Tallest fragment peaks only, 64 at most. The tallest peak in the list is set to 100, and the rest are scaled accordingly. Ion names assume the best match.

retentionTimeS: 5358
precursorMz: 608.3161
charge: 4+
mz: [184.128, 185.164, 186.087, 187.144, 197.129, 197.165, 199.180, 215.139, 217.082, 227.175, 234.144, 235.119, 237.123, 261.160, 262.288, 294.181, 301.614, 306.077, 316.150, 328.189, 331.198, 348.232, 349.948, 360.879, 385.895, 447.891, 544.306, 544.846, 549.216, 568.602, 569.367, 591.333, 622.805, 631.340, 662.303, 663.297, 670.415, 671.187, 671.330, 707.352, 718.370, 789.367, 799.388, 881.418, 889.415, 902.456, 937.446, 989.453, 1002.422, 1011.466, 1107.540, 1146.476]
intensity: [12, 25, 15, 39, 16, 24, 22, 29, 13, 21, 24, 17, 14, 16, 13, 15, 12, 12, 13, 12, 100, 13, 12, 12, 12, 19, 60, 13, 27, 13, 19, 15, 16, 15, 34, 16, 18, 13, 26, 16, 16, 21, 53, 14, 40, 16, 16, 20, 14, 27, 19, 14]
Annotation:
y2 +SK 234.144
y3 +P 331.198
y6 +GKD 631.340
y7 +S 718.370
y12 1107.540
y13++ +H 622.805
y14++ +P 671.330
y14+++ 447.891
y18++ 799.388
b5 569.367
b6 +T 670.415
GGA internal 186.087
VDT internal 316.150
IVD internal 328.189
Call: KIIVDTYGGAAPHGGGAFSGKDPSK
How sure: 90%
Modifications: none; Theoretical neutral mass: 2429.2339 Da; Error: +0.6 ppm; Share of listed intensity explained: 33%; Bonds covered: 10 of 24; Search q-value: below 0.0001; Species: Chlorobaculum tepidum

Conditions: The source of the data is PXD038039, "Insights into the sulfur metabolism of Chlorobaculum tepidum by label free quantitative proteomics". Source organism: Chlorobaculum tepidum TLS. Recorded for this sample: material: whole cell lysate; time: 40 hours post incubation. Proteins were subjected to digestion with trypsin. The experiment used HCD for fragmentation.